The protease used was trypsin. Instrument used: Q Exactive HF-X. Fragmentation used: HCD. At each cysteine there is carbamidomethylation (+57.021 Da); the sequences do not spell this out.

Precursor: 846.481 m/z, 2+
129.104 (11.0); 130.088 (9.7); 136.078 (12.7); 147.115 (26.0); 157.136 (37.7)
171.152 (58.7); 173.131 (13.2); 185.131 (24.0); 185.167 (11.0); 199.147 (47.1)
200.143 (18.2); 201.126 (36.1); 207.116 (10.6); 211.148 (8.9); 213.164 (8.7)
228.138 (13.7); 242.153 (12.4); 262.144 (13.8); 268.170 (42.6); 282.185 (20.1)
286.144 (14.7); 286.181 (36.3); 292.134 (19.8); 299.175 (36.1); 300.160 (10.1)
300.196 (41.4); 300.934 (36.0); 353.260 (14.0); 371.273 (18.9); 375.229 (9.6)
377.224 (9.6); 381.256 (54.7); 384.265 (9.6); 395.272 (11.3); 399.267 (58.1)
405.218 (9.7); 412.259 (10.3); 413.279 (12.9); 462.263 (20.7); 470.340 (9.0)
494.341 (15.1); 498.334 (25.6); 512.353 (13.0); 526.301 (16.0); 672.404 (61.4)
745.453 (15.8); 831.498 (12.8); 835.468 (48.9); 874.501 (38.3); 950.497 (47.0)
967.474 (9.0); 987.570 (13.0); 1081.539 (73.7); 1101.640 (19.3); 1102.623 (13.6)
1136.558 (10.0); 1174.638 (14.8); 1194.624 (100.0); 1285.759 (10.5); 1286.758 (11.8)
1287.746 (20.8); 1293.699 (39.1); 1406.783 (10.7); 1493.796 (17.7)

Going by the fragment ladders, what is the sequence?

Precursor m/z 846.481 at 2+ works out to 1690.947 Da neutral mass.

In the y series, reading runs from the C-terminus and begins at water plus a proton (19.018):
y1 147.115: +128.097 = K
y2 262.144: +115.029 = D
y3 375.229: +113.085 = L/I
y4 462.263: +87.034 = S
y6 672.404: +210.141 = perhaps L/I + P (order unknown)
y7 835.468: +163.064 = Y
y8 950.497: +115.029 = D
y9 1081.539: +131.042 = M
y10 1194.624: +113.085 = L/I
y11 1293.699: +99.075 = V
y12 1406.783: +113.084 = L/I
Between the last y ion and the whole peptide (MH+): 285.17 = a gap of unknown composition

b series, N-terminal end first, starting from the mass of a proton (1.007):
b2 199.147: +198.140 = perhaps V + V
b3 286.181: +87.034 = S
b4 399.267: +113.086 = L/I
b5 498.334: +99.067 = V

Combined: [198.140 Da]SLVLMDY[210.141 Da]SLDK. These steps give only the mass of each gap. I and L are not distinguished.

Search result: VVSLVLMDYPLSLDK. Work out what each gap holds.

198.140 Da is VV, whose residues add up to 198.137.
210.141 Da is PL, whose residues add up to 210.137.
The peptide's calculated mass is 1690.922 Da.

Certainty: 0.99
Fragment ions:
1194.624	y10
1081.539	y9
672.404	y6
171.152	a2
399.267	b4
381.256	b4-H2O
835.468	y7
199.147	b2
950.497	y8
268.170	b3-H2O
300.196	int VSL
1293.699	y11
286.181	b3
201.126	int SL
147.115	y1
498.334	b5
462.263	y4
282.185	int VSL-H2O
371.273	a4
262.144	y2
173.131	int SL-CO
413.279	int SLVL
136.078	Imm-Y
129.104	y1-H2O
185.167	int LV-CO
1406.783	y12
130.088	y1-NH3
375.229	y3
470.340	a5
211.148	int PL
213.164	int LV